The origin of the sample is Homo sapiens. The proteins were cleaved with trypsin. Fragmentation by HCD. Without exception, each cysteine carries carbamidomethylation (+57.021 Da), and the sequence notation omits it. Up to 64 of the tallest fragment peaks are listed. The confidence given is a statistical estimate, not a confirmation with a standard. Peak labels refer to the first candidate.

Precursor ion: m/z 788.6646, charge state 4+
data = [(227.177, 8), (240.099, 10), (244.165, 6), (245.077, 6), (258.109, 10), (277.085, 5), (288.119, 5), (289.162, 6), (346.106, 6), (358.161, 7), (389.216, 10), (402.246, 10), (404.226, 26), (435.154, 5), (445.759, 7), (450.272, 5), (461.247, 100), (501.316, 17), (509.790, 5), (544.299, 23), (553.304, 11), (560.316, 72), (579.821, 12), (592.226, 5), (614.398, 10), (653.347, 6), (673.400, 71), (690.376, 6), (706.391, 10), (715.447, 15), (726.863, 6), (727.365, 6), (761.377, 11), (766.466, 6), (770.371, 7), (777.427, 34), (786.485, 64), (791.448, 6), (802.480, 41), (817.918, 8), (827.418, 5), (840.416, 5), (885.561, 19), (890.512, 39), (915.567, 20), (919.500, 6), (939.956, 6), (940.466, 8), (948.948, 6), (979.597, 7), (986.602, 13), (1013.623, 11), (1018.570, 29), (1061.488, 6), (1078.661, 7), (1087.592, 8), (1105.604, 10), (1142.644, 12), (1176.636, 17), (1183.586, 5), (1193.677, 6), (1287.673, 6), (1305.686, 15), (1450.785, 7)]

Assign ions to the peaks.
{"227.177": "IL internal", "240.099": "EQ-H2O internal", "245.077": "DE internal", "258.109": "EQ internal", "277.085": "EM(ox) internal", "288.119": "SAE internal", "358.161": "LDE internal", "404.226": "y4", "435.154": "SAEM(ox) internal", "450.272": "b5", "461.247": "y5", "560.316": "y6", "673.400": "y7", "706.391": "b7", "777.427": "b8", "786.485": "y8", "885.561": "y9", "890.512": "b9", "1018.570": "b10", "1087.592": "b11-H2O", "1105.604": "b11", "1142.644": "y11", "1176.636": "b12", "1305.686": "b13"}

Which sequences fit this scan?
* VPGPVQQALQSAEM(ox)SLDEIEQVILVGGATR (0.85)
* PVGPVQQALQSAEM(ox)SLDEIEQVILVGGATR (0.15)
Looks chimeric with: KPLVIIAEDVDGEALSTLVLNR (3+), giving y2 289.162, y3 402.246, y4 501.316, y5 614.398, y6 715.447, y7 802.480, y8 915.567, y9 986.602, b11 1193.677, b14 1450.785